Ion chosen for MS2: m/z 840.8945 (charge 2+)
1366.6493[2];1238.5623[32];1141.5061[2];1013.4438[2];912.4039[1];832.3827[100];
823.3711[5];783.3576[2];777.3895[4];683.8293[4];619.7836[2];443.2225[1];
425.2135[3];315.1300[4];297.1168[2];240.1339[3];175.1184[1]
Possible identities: {"QGEKPQTETSQYER": "99%"}
Chemical formula: C69H109N21O28 | Theoretical neutral mass: 1679.7751 Da | Precursor error: -0.4 ppm | Observed mass: 1679.774 Da | Residues whose order the peaks leave open: Q1-E3, T9-E13
Annotation: y1 (175.1184); b3-H2O (297.1168); b3 (315.1300); b4-H2O (425.2135); b4 (443.2225); y10 2+ (619.7836); y11 2+ (683.8293); y6 (783.3576); p-NH3 2+ (832.3827); y7 (912.4039); y8 (1013.4438); y9 (1141.5061); y10 (1238.5623); y11 (1366.6493)

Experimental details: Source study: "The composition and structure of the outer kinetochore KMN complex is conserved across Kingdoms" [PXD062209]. Species: Arabidopsis thaliana. The sample: material: cell suspension culture; extract: GSrhino affinity purification, on-bead digest. Peptides were generated by digestion with trypsin. The mass spectrometer used for acquisition was Q Exactive.